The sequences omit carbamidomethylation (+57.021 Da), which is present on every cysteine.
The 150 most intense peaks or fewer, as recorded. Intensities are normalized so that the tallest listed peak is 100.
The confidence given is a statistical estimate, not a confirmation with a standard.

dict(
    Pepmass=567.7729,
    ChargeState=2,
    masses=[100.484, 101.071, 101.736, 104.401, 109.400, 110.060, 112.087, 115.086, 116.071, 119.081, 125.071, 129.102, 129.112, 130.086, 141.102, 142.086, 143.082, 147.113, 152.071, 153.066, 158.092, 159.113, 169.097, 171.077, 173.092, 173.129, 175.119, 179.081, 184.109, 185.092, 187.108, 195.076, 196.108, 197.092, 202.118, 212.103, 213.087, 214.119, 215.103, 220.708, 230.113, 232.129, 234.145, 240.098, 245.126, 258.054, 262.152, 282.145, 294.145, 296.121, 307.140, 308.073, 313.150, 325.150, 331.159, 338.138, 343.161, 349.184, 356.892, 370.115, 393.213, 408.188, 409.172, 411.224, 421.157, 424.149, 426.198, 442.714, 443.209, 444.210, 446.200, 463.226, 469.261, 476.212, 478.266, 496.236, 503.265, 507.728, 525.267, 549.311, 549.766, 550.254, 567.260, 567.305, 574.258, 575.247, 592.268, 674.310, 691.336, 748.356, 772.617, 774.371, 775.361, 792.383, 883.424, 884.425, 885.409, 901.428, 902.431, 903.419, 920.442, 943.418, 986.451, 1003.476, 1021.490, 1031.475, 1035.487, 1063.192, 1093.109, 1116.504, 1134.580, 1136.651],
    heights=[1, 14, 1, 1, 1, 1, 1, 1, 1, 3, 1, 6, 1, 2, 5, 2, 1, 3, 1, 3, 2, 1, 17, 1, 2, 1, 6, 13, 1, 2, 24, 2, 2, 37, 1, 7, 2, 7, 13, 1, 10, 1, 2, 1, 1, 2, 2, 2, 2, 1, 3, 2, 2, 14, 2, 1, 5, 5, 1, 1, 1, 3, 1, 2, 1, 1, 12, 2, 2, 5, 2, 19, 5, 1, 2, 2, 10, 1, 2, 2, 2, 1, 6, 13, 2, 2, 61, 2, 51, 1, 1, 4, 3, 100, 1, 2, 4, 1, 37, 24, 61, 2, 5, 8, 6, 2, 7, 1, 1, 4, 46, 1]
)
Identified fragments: 175.119: y1; 262.152: y2; 349.184: y3; 463.226: y4; 592.268: y5; 691.336: y6; 792.383: y7; 920.442: y8; 1021.490: y9; 215.103: b2; 343.161: b3; 444.210: b4; 158.092: y1-17; 245.126: y2-17; 446.200: y4-17; 574.258: y5-18; 575.247: y5-17; 674.310: y6-17; 774.371: y7-18; 775.361: y7-17; 902.431: y8-18; 903.419: y8-17; 1003.476: y9-18; 197.092: b2-18; 325.150: b3-18; 426.198: b4-18; 525.267: b5-18; 187.108: a2; 202.118: int TQ-28; 212.103: int TQ-18; 230.113: int TQ; 313.150: int TQT-18; 331.159: int TQT; 101.071: immonium Q; 112.087: immonium R-17; 129.112: immonium R
Call: [+42.0106]-ATQTVENSSR (99%)
Modifications: acetylation on the N-terminus | Molecular formula: C44H75N15O20 | Precursor mass error: -0.0 ppm | Matched intensity: 70% | Backbone bonds with an ion: 9 of 9 | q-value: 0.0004 | Measured neutral mass: 1133.531 Da | Residues the ladder does not order: none

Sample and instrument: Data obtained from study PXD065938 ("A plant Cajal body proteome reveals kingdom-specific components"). Derived from Nicotiana benthamiana. Recorded for this sample: material: leaf nuclear fractions and isolated Cajal bodies; extract: fluorescence-activated sorted nuclei and particles, crosslink reversed; method: label-free, Orbitrap Exploris 480, top20 HCD; pooled peak list. The digest was prepared with trypsin. Processing: isotope clusters collapsed and converted to charge 1; other peaks left as measured.